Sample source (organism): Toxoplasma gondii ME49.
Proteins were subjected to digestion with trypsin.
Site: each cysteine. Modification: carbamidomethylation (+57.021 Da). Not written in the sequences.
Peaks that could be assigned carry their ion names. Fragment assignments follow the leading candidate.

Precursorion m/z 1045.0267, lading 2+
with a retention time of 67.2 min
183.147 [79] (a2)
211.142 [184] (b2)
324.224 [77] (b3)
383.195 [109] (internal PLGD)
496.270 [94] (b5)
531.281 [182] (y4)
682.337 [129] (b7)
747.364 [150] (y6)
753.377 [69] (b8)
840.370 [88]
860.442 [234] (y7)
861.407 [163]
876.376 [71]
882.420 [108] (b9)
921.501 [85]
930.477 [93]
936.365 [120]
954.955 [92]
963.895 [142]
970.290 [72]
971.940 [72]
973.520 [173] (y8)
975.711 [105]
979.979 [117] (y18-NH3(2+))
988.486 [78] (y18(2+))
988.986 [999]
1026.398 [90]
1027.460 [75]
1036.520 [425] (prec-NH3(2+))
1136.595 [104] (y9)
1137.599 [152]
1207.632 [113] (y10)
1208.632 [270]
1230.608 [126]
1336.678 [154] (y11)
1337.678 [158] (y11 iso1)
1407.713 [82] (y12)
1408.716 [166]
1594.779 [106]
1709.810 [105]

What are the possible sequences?
IPLGDGEAEAYILTDQEVR
Match confidence: very high
Other candidates: none close

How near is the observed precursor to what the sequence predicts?
Calculation gives m/z 1045.0260, hence an error of +0.6 ppm.

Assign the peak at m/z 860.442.
The ion at m/z 860.442 is y7, corresponding to the last 7 residues (LTDQEVR), charge 1+.

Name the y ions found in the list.
y4, y6, y7, y8, y9, y10, y11, y12 and y18.

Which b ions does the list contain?
b2, b3, b5, b7, b8 and b9.